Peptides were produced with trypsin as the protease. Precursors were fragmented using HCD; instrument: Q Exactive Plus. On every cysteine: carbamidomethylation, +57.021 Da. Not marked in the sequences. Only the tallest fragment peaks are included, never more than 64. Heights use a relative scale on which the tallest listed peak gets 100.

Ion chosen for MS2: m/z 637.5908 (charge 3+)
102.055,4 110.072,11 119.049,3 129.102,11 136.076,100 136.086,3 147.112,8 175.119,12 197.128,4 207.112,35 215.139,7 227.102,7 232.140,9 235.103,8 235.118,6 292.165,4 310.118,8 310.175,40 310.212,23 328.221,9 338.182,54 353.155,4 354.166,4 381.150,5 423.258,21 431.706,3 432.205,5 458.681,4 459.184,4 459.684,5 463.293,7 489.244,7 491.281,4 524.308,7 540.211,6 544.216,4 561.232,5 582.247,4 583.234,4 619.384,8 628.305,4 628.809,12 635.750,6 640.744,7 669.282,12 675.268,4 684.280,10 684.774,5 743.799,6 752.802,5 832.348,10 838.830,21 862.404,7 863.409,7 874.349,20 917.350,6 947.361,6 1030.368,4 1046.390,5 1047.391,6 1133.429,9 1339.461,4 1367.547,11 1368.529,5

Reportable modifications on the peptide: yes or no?
No.

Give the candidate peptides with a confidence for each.
YAGDHPHGEDYSEDYR
Posterior probability: 0.99

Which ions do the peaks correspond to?
102.055 imm. E
110.072 imm. H
136.076 imm. Y
175.119 y1
207.112 a2
235.118 internal HP
338.182 y2
381.150 internal AGDH
540.211 b10^2+
544.216 b5
582.247 y4
583.234 y15^3+
635.750 y10^2+
669.282 y5
675.268 y11-H2O^2+
684.280 y11^2+
743.799 y12-H2O^2+
752.802 y12^2+
832.348 y6
838.830 y14^2+
874.349 y15^2+
947.361 y7
1133.429 y9
1367.547 y11